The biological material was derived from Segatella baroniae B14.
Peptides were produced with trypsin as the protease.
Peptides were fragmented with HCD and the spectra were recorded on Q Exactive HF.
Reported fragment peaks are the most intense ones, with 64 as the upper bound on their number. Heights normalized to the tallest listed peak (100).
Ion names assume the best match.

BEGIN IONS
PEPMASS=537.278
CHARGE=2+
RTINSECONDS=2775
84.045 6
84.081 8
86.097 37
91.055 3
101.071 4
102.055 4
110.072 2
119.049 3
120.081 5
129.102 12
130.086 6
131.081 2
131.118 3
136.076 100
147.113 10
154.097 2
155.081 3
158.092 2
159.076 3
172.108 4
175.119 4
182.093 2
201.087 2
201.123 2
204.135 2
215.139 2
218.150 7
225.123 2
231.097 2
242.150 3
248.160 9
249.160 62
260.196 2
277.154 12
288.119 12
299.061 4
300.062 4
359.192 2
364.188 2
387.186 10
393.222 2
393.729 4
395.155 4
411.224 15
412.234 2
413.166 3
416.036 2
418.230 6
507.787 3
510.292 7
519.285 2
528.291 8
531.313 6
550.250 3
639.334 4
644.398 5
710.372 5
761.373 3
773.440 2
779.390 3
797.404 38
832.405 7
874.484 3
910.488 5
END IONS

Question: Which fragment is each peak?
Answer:
* 84.045 = immonium E-H2O
* 84.081 = immonium K-NH3
* 86.097 = immonium L/I
* 102.055 = immonium E
* 129.102 = y1-H2O
* 130.086 = y1-NH3
* 131.081 = int(SA-CO)
* 136.076 = immonium Y
* 147.113 = y1
* 159.076 = int(SA)
* 201.087 = int(AE)
* 201.123 = int(LS)
* 248.160 = y2
* 249.160 = a2
* 277.154 = b2
* 288.119 = int(SAE)
* 364.188 = b3
* 387.186 = int(SAEV)
* 411.224 = y3
* 510.292 = y4
* 639.334 = y5
* 710.372 = y6
* 779.390 = y7-H2O
* 797.404 = y7
* 910.488 = y8

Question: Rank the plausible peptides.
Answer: {"YLSAEVYTK": "confident, 99%"}
Probably co-isolated: QATELLAEAK, 2+, precursor 537.30. Ions: y2 218.150, y4 418.230, y5 531.313, y6 644.398, y7 773.440, y8 874.484